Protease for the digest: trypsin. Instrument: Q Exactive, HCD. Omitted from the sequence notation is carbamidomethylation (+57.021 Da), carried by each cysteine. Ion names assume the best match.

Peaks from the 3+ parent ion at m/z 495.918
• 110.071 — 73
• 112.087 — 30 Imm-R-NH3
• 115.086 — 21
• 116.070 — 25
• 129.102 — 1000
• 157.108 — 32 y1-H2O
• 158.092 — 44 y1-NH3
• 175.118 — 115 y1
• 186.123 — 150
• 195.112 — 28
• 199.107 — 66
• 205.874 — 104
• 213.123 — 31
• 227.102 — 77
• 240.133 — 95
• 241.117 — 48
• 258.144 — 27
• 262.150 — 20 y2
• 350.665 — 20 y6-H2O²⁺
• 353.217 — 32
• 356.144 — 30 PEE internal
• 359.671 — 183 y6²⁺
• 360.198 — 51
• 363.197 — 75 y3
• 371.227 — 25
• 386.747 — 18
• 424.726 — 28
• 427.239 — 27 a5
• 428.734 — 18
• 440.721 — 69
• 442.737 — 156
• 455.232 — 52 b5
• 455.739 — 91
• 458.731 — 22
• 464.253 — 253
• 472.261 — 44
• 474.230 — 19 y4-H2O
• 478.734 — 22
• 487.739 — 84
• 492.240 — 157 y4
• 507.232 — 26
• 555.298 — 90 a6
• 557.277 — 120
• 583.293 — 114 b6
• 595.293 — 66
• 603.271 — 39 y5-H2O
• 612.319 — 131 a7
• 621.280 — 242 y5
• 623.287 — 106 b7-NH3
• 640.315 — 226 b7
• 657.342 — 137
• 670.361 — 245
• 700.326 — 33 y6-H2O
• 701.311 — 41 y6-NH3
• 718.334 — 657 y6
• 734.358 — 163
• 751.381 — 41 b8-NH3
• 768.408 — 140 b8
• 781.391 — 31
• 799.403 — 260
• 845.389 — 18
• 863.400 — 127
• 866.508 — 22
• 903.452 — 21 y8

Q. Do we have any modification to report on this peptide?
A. The answer is no.

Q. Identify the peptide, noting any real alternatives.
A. RPGGSQGKPEETSR (confidence 99%)